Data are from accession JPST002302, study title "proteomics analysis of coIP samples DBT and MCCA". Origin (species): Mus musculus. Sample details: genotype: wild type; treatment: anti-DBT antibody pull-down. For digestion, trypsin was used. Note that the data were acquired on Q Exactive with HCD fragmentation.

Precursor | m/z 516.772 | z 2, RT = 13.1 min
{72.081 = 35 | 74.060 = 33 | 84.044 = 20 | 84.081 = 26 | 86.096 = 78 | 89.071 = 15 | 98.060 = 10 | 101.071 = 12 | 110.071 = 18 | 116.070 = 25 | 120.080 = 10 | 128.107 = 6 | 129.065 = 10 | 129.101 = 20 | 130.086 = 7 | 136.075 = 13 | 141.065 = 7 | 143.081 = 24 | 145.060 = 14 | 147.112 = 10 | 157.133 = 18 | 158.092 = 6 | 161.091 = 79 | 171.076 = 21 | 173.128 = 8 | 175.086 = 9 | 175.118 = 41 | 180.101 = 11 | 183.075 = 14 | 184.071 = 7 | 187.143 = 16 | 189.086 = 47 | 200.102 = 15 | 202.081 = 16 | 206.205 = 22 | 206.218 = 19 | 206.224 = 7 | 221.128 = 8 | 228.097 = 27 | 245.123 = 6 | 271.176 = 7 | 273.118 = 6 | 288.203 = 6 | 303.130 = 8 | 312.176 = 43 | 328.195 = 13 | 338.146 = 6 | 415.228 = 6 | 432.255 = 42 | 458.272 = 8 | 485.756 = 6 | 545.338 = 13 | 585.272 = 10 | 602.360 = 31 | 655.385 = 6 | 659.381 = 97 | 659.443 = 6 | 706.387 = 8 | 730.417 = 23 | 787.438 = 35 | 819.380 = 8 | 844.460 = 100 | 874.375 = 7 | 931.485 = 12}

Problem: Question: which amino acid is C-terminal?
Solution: Arginine, symbol R.

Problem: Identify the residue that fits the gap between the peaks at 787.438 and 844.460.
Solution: The interval measures 57.022 and matches glycine (G), residue mass 57.021.

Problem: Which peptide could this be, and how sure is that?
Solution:
1. TSGGAGGLGSLR (confidence 99%)

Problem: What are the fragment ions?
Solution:
844.460	y10
659.381	y7
161.091	a2
86.096	L/I immonium
189.086	b2
432.255	y4
175.118	y1
787.438	y9
74.060	a1
602.360	y6
228.097	b3-H2O
730.417	y8
171.076	b2-H2O
202.081	int. SGG
145.060	int. SG
545.338	y5
931.485	y11
101.071	int. GA-CO
129.065	int. GA
303.130	b4
271.176	y2-NH3
184.071	int. SGG-H2O
273.118	int. SGGA
415.228	y4-NH3
288.203	y2
158.092	y1-NH3

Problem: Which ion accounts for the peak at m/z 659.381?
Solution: Peak at m/z 659.381, assigned y7: the last 7 residues (GGLGSLR), charge 1+.

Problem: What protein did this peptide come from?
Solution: Desmin (Des, P31001), residues 59 to 70.

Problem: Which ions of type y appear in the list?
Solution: y1, y2, y4, y5, y6, y7, y8, y9, y10 and y11.